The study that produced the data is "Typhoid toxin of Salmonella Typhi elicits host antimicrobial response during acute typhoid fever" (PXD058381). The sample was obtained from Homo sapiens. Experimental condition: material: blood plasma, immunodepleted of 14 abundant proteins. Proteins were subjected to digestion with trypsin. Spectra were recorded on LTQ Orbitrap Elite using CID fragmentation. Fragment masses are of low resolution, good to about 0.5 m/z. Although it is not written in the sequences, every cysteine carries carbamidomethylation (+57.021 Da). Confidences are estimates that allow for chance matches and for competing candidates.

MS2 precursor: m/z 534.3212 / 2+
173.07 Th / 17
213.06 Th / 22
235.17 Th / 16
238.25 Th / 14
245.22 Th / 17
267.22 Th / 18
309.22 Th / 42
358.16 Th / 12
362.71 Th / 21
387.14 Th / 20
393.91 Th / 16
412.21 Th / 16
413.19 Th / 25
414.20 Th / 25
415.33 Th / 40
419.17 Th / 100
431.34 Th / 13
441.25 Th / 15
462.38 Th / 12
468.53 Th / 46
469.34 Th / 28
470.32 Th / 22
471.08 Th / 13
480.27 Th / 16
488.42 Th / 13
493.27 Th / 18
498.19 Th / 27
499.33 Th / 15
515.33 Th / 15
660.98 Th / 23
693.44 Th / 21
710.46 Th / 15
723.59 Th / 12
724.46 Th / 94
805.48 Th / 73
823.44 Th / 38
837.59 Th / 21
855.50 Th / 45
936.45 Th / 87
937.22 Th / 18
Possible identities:
1) (fo)-LAPGELTIIL	35%
2) other	65%
Precursor neutral mass: 1066.628 Da
Annotated peaks: {"213.06": "b2", "245.22": "y2", "358.16": "y3", "441.25": "y4-H2O", "710.46": "b7", "805.48": "b8-H2O", "823.44": "b8", "855.50": "y8", "936.45": "b9"}